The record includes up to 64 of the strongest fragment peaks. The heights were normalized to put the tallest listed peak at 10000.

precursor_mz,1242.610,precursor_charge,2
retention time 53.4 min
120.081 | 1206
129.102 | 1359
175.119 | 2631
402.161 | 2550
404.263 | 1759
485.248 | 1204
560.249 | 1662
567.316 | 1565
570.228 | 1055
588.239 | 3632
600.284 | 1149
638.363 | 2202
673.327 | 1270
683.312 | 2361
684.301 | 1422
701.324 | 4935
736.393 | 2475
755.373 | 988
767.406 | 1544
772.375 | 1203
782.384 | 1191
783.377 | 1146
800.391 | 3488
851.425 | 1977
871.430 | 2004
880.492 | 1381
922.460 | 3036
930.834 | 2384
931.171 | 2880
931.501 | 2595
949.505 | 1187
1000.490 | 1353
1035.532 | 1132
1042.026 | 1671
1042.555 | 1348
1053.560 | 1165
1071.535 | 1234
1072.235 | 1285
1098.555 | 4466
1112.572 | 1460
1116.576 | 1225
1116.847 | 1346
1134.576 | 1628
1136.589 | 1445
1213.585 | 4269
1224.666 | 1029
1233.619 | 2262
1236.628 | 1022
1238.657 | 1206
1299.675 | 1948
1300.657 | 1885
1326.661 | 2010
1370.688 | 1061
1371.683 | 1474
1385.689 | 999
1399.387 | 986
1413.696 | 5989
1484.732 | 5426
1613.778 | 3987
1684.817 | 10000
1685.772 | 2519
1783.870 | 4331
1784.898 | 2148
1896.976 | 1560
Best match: TDGQWLVAEASLDSMLEAYTKR, 99%
Mods: none; Calculated monoisotopic mass: 2483.2002 Da; Matched intensity: 64%; Bond coverage: 17 of 21; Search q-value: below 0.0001; Source protein: OmpA/MotB domain protein (Amuc_0682, B2UPY4); Residues: 284-305; Protein's organism: Akkermansia muciniphila; Measured neutral mass: 2483.205 Da; Order not shown by the fragments: T1-D2, G3-Q4, S14-M15, T20-K21
Fragment matches: 175.119 y1, 402.161 b4, 404.263 y3, 485.248 GQWL internal, 560.249 a5, 567.316 y4, 570.228 b5-H2O, 588.239 b5, 638.363 y5, 673.327 a6, 683.312 b6-H2O, 684.301 b6-NH3, 701.324 b6, 767.406 y6, 782.384 b7-H2O, 783.377 b7-NH3, 800.391 b7, 871.430 b8, 880.492 y7, 1000.490 b9, 1042.026 y18²⁺, 1098.555 y9, 1134.576 y20²⁺, 1213.585 y10, 1233.619 prec-H2O²⁺, 1326.661 y11, 1413.696 y12, 1484.732 y13, 1613.778 y14, 1684.817 y15, 1783.870 y16, 1896.976 y17

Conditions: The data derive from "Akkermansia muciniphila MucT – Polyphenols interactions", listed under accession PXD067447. Sampled organism(s): Akkermansia muciniphila ATCC BAA-835. Sample conditions: strain: MucT (ATCC BAA-835); material: cells; medium: basal medium; treatment: vehicle control; time: 21 h. Digestion enzyme: trypsin. Setup: Orbitrap Exploris 480, HCD.